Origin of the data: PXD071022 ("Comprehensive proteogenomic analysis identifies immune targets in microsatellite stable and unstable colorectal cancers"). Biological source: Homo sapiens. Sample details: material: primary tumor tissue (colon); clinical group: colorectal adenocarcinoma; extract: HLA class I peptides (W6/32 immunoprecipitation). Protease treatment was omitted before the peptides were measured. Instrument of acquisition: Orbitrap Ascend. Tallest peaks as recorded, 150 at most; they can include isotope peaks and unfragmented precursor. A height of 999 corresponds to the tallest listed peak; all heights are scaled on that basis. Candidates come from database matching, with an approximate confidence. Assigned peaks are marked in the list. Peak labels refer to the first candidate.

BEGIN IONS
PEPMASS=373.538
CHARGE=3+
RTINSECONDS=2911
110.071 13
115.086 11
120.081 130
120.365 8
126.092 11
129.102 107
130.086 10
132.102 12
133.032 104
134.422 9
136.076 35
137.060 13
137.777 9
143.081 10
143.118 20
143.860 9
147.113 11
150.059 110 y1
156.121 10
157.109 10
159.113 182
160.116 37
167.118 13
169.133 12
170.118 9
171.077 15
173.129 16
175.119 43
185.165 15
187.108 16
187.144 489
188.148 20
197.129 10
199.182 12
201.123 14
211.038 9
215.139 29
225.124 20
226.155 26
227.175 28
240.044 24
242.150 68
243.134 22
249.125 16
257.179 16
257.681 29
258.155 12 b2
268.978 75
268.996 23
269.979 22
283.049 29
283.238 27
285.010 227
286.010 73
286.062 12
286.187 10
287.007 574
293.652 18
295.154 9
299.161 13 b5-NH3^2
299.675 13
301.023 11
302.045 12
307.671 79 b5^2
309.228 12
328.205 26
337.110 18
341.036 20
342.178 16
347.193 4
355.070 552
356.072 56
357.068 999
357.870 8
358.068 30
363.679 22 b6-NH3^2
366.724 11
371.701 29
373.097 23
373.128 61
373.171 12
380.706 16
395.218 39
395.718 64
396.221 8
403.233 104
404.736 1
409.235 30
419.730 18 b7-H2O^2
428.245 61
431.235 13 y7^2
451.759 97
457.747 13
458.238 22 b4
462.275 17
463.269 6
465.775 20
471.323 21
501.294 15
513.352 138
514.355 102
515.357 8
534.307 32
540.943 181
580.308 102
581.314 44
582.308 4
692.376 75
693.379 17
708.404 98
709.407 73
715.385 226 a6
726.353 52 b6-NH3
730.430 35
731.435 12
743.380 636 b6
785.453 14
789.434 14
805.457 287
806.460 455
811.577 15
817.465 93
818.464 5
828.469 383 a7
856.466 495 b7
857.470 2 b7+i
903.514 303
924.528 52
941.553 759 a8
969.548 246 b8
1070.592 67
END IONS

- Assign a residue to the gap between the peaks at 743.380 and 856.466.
  Measured gap 113.086 versus residue mass 113.084: a match to leucine or isoleucine (L/I).

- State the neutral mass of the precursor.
  The m/z less the proton mass (1.00728), all multiplied by 3, is 1117.592 Da.

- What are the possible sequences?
  RTAERELLM
Certainty: secure
Other candidates: none

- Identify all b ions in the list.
  b2, b4, b5, b6, b7 and b8.

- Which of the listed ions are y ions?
  y1 and y7.

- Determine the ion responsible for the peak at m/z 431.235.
  Ion: y7^2. m/z: 431.235. Corresponds to the last 7 residues (AERELLM), charge 2+.

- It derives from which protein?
  Regulator of nonsense transcripts 1 (UPF1, Q92900), residues 611 to 619.